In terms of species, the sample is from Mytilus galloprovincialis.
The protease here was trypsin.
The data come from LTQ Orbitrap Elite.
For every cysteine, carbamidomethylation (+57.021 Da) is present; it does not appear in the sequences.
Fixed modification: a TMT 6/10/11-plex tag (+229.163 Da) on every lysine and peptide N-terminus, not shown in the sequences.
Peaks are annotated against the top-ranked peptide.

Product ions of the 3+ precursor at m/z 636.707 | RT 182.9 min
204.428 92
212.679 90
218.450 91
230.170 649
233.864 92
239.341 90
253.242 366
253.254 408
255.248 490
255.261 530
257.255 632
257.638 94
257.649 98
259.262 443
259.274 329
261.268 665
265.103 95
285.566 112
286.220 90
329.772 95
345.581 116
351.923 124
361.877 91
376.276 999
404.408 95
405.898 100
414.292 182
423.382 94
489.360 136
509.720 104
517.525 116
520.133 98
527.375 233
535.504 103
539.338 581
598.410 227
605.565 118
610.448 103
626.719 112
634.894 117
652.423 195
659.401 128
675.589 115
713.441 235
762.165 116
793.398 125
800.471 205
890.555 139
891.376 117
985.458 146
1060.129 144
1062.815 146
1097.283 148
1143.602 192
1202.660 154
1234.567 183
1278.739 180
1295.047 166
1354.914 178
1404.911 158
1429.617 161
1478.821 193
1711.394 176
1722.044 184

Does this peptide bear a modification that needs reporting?
No, there is none to report.

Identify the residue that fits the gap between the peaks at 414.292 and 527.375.
The interval measures 113.083 and matches leucine or isoleucine (L/I), residue mass 113.084.

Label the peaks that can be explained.
376.276: y1 +K, 539.338: y2 +Y, 652.423: y3 +L, 414.292: b2 +AL, 527.375: b3 +I, 598.410: b4 +A, 713.441: b5 +D, 800.471: b6 +S, 1143.602: b9 +LDD, 230.170: tag ion

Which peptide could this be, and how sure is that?
ALIADSLDDILYK (0.99)

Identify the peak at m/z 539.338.
That's y2 at m/z 539.338, in other words the last 2 residues (YK), charge 1+.

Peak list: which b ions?
b2, b3, b4, b5, b6 and b9.